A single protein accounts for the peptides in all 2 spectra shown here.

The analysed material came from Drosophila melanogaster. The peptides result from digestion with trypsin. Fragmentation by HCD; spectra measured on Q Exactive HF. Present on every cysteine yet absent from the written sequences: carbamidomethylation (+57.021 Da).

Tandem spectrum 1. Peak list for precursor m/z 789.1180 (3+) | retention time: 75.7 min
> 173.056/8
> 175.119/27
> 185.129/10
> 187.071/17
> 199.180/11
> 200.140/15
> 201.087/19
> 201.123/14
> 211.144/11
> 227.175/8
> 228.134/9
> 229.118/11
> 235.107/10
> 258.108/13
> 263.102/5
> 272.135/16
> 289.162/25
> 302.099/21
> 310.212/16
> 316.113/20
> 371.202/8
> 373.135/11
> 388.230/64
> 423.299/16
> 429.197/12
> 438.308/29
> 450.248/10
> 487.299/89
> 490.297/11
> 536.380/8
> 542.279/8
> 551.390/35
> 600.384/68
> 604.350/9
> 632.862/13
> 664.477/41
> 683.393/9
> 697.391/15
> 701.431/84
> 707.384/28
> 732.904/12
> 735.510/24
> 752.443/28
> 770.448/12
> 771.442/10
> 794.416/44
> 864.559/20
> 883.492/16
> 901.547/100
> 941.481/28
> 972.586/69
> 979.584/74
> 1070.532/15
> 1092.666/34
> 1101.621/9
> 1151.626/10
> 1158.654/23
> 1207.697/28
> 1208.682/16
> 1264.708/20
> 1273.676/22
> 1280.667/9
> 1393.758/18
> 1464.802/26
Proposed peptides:
1. KPLVIIAEDIDGEALSTLVVNR - confident, 99%
Assigned peaks: 175.119 y1, 289.162 y2, 388.230 y3, 487.299 y4, 600.384 y5, 701.431 y6, 901.547 y8, 972.586 y9, 1101.621 y10, 1158.654 y11, 1273.676 y12, 438.308 b4, 551.390 b5, 664.477 b6, 735.510 b7, 864.559 b8, 979.584 b9, 490.297 b9++, 1092.666 b10, 1207.697 b11, 604.350 b11++, 1264.708 b12, 632.862 b12++, 1393.758 b13, 697.391 b13++, 1464.802 b14, 732.904 b14++, 883.492 b17++, 272.135 y2-NH3, 371.202 y3-NH3, 770.448 y7-H2O, 771.442 y7-NH3, 211.144 b4-NH3++, 173.056 internal DG, 185.129 internal IA, 187.071 internal GE, 199.180 internal II-CO, 201.087 internal AE, 201.123 internal LS, 227.175 internal II, 229.118 internal DI, 258.108 internal GEA, 302.099 internal DGE, 310.212 internal PLV, 316.113 internal AED, 373.135 internal DGEA, 423.299 internal PLVI, 429.197 internal IAED, 536.380 internal PLVII
Probably mixed in: DFVLHTAVNDGQEFSGSIFQR (3+, m/z 789.72): 263.102 b2, 450.248 y3, 707.384 y6, 794.416 y7, 941.481 y8, 1070.532 y9

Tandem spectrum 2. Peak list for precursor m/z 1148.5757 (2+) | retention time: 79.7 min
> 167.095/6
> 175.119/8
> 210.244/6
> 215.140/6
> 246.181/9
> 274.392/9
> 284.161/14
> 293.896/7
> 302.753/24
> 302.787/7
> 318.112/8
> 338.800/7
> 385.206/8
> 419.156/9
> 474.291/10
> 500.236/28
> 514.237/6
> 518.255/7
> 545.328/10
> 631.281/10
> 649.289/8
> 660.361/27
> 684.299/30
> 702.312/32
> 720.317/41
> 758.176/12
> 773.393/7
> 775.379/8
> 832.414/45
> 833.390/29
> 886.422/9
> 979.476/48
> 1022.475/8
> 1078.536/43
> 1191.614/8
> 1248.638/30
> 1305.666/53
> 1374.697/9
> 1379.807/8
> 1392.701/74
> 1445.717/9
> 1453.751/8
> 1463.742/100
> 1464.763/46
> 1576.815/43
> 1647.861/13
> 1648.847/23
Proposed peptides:
1. STLTDMAIASGGIVFGDDADLVK - confident, 99%
Assigned peaks: 246.181 y2, 474.291 y4, 545.328 y5, 660.361 y6, 775.379 y7, 832.414 y8, 979.476 y9, 1078.536 y10, 1191.614 y11, 1248.638 y12, 1305.666 y13, 1392.701 y14, 1463.742 y15, 1576.815 y16, 1647.861 y17, 518.255 b5, 649.289 b6, 720.317 b7, 1464.763 b15, 1374.697 y14-H2O, 1445.717 y15-H2O, 284.161 b3-H2O, 385.206 b4-H2O, 500.236 b5-H2O, 631.281 b6-H2O, 702.312 b7-H2O, 886.422 b9-H2O, 215.140 internal TL, 318.112 internal DMA, 419.156 internal TDMA

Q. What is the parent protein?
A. Heat shock protein 60A (Hsp60A, O02649).

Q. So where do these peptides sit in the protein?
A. KPLVIIAEDIDGEALSTLVVNR (265-286), STLTDMAIASGGIVFGDDADLVK (307-329).

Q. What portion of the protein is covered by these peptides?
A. Residues covered: 45; residues in the protein: 573; coverage: 8%.